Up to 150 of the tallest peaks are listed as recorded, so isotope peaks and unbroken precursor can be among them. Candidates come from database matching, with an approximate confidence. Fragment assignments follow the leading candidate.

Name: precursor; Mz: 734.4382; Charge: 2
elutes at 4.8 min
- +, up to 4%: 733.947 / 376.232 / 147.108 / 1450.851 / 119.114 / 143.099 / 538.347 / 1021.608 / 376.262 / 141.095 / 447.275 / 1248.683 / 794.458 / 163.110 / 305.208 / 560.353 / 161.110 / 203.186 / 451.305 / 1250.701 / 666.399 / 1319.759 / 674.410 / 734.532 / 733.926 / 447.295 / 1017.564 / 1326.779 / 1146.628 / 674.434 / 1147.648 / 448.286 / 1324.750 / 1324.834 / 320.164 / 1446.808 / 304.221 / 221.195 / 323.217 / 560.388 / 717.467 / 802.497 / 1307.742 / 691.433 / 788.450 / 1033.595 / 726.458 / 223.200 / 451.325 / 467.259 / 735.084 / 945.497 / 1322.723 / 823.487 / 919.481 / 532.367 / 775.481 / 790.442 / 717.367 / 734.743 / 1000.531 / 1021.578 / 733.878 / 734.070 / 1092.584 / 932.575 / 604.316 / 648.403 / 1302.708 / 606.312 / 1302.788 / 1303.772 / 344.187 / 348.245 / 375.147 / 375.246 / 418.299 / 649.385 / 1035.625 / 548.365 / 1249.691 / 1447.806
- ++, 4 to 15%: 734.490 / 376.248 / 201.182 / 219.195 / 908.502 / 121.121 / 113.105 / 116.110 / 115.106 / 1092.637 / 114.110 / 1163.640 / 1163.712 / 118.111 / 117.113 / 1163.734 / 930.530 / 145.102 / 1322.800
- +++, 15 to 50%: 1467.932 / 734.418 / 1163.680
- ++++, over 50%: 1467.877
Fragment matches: [(451.325, "y1 +K[+304.2054]"), (538.347, "y2 +S"), (666.399, "y3 +Q"), (794.458, "y4 +Q"), (908.502, "y5 +N"), (1021.608, "y6 +L"), (1092.637, "y7 +A"), (376.248, "b1 +[+304.2054]-A"), (447.295, "b2 +A"), (674.410, "b4 +LN"), (930.530, "b6 +QQ"), (1017.564, "b7 +S"), (648.403, "y3-18"), (649.385, "y3-17"), (1000.531, "b7-17"), (532.367, "a3"), (1467.877, "parent"), (113.105, "reporter"), (114.110, "reporter"), (115.106, "reporter"), (116.110, "reporter"), (117.113, "reporter"), (118.111, "reporter"), (119.114, "reporter"), (121.121, "reporter")]
Rank 1: [+304.2054]-AALNQQSK[+304.2054]
Est. probability: 99%
Competing matches: n/a
Elemental formula: C49[13C]14H110N18[15N]2O19; Calculated monoisotopic mass: 1466.8667 Da; Mass error: -3.3 ppm; Bonds covered: 7 of 7; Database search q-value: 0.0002; Precursor neutral mass: 1466.862 Da

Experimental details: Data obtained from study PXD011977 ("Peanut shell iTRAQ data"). The sample was prepared from Arachis hypogaea. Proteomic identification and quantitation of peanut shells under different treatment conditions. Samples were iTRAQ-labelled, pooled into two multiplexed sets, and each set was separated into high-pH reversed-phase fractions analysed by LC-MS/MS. The proteins underwent trypsin digestion. Instrument = TripleTOF 5600.